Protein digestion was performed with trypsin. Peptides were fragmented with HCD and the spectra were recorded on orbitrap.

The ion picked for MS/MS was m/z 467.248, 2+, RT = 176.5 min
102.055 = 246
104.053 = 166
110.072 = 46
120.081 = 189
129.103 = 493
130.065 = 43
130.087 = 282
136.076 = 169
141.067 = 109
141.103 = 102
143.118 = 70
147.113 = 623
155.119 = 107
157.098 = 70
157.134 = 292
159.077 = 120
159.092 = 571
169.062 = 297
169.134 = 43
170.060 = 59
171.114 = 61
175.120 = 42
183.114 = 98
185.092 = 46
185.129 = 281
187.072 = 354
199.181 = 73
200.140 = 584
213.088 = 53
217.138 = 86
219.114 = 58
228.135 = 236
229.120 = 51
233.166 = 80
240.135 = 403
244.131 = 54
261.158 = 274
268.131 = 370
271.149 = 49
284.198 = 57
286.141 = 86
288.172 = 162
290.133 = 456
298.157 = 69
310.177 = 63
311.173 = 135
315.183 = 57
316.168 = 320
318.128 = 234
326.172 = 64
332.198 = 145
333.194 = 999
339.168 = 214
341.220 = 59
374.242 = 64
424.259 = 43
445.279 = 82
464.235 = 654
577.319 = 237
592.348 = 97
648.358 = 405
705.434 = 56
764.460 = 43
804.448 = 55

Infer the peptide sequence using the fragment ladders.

Precursor neutral mass is 932.481 Da (m/z 467.248, charge state 2+).

y ions in order from the C-terminus, measured from water plus a proton (19.018):
y1 147.113: +128.095 = K
y2 333.194: +186.081 = W
y3 464.235: +131.041 = M
y4 577.319: +113.084 = L/I
y5 648.358: +71.039 = A
y? 804.448: +156.090 = a gap that fits R, or G + V (order open)
From the end of the y ladder to the whole peptide (MH+): 129.04 = E

b series, read from the N-terminus, beginning at a proton (1.007):
b? 187.072: +186.065 = a gap that fits W, or A + D, or E + G (order open)
b? 286.141: +99.069 = V

Given the precursor mass, the b ion at 187.072 and the y ion at 804.448 break bonds that are 57.02 apart: G

It matches EGVAIMWK, which is 932.479 Da by calculation. The masses do not tell L from I, so that choice is not read from the ladders.

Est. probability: 99%
Peaks accounted for:
147.11: y(1) +K
333.19: y(2) +W
464.24: y(3) +M
577.32: y(4) +I
648.36: y(5) +A
804.45: y(7) +GV
187.07: b(2) +EG
286.14: b(3) +V
129.10: y(1)-H2O
130.09: y(1)-NH3
315.18: y(2)-H2O
316.17: y(2)-NH3
169.06: b(2)-H2O
268.13: b(3)-H2O
339.17: b(4)-H2O
102.06: a(1)
159.08: a(2)
143.12: internal VA-CO
157.10: internal GV
157.13: internal AI-CO
171.11: internal VA
185.13: internal AI
228.14: internal GVA
284.20: internal VAI
290.13: internal MW-CO
318.13: internal MW
341.22: internal GVAI
104.05: imm M
159.09: imm W